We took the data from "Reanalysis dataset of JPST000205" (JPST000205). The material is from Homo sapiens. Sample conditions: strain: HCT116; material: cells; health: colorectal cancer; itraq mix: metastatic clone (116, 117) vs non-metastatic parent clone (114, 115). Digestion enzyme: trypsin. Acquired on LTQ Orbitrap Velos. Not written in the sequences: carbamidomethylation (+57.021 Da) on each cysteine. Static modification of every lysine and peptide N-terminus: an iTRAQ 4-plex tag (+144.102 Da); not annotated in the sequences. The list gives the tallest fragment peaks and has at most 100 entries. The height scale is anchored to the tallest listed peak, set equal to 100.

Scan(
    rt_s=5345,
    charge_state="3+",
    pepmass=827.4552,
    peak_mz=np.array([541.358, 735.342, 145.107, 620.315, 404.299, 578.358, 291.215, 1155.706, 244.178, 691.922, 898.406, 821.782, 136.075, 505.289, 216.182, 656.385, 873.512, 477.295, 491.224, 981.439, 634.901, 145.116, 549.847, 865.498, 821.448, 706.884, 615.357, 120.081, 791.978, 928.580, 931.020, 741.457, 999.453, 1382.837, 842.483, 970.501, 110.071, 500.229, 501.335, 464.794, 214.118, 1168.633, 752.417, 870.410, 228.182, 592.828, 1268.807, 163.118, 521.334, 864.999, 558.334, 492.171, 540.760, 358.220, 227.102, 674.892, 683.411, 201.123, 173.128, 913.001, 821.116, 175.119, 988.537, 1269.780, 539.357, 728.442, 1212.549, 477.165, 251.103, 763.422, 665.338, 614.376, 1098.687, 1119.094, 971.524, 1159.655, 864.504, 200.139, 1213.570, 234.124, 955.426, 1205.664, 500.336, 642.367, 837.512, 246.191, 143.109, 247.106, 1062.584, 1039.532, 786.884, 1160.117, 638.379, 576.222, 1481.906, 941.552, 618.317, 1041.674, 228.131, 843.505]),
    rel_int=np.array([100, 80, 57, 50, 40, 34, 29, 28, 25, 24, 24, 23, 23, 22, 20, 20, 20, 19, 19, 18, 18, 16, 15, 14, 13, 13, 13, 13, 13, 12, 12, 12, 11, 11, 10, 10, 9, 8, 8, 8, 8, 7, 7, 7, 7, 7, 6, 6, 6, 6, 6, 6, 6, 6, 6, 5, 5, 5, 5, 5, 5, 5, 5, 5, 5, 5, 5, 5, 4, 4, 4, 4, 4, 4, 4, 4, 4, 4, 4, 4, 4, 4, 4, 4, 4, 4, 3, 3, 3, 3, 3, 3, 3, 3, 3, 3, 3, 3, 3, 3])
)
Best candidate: VNFDDYTVNLGGLKDHIK
Match confidence: 99%
Mods: only the fixed ones
Theoretical neutral mass: 2479.3436 Da
Share of listed intensity explained: 76%
Bond coverage: 17 of 17
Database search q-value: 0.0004
Source protein: Glutamine--fructose-6-phosphate aminotransferase [isomerizing] 1 (GFPT1, Q06210)
Species: Homo sapiens
Precursor neutral mass: 2479.344 Da
Stretches of unproven order: none
Ion assignments:
y3	541.358
b5	735.342
whole tag	145.107
b4	620.315
y2	404.299
y8^2	578.358
y1	291.215
y8	1155.706
b1	244.178
y10^2	691.922
b6	898.406
prec-NH3^3	821.782
immonium Y	136.075
b3	505.289
a1	216.182
y4	656.385
y13^2	873.512
a3	477.295
b7-H2O	981.439
y9^2	634.901
y7^2	549.847
prec-H2O^3	821.448
immonium F	120.081
y12^2	791.978
y5	928.580
y14^2	931.020
y11^2	741.457
b7	999.453
y10	1382.837
b15^2	970.501
immonium H	110.071
y5^2	464.794
int. VN	214.118
a6	870.410
y6^2	521.334
y13-NH3^2	864.999
int. GLKD	558.334
int. NFDD	492.171
b2	358.220
y10-NH3^2	683.411
int. TV	201.123
int. TV-CO	173.128
y15^2	988.537
y7	1098.687
y17^2	1119.094
y13-H2O^2	864.504
int. NL-CO	200.139
int. GGLK	500.336
y4-H2O	638.379
y11	1481.906
y6	1041.674
int. NL	228.131